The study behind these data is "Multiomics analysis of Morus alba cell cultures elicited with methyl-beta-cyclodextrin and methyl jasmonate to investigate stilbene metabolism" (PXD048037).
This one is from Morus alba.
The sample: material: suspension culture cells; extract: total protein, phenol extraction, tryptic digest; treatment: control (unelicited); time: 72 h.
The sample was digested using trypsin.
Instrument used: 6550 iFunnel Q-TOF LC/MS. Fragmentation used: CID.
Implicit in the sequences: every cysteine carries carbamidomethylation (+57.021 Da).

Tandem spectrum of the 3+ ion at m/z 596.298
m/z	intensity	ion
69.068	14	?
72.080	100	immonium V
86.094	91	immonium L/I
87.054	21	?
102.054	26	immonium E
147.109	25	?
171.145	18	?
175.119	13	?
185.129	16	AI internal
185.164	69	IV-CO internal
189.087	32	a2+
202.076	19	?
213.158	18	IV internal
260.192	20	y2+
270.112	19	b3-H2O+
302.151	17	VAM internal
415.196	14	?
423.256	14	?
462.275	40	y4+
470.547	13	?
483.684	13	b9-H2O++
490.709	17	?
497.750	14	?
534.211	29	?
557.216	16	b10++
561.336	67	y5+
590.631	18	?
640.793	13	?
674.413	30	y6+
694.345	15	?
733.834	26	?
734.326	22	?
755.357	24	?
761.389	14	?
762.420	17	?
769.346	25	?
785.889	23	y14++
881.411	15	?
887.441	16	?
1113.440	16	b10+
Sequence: DTAIHEDDSEIVAMIK (confidence 90%)
Calculated mass: 1785.8455 Da | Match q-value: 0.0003 | Protein: NifU-like protein 4 (L484_018328, W9QGE4) | Protein positions: 187-202